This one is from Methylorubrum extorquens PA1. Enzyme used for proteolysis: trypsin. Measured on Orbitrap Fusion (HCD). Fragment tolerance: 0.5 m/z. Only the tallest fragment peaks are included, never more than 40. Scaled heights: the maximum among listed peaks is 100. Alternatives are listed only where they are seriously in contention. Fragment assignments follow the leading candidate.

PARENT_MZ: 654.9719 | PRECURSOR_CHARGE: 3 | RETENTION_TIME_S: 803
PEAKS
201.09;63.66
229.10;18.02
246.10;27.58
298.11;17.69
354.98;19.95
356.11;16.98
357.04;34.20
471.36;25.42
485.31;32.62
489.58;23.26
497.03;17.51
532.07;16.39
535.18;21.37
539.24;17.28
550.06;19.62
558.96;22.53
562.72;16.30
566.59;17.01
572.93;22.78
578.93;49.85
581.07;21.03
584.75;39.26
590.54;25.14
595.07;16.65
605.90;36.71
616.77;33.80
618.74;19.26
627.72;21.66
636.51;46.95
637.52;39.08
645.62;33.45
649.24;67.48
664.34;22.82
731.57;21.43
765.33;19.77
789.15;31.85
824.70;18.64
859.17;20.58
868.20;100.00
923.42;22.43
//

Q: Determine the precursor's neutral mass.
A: Evaluating 3 × (m/z − 1.00728) gives 1961.894 Da.

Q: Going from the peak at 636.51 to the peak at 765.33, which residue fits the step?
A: The observed gap, 128.82, agrees with the residue mass of glutamate (E), 129.04.

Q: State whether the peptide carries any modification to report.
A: No modifications to list.

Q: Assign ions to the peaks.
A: 246.10 (y2 +AR), 636.51 (y6), 765.33 (y7 +E), 923.42 (y9 +GT), 566.59 (y11++ +HA), 789.15 (y15++), 824.70 (y16++ +A), 868.20 (y17++ +S), 229.10 (b2 +DL), 485.31 (b9++), 664.34 (b13++), 201.09 (a2), 616.77 (y12++ or y18+++), 731.57 (y14++ or b7), 649.24 (parent-H2O+++)

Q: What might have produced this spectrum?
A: DLSADKTTHAGTESSSEAR
How sure: high, 99%

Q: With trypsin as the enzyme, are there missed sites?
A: Cleavage did not occur after K6; the total is 1.

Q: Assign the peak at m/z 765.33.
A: The ion y7 accounts for m/z 765.33: the last 7 residues (ESSSEAR), charge 1+.

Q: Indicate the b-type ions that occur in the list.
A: b2, b9 and b13.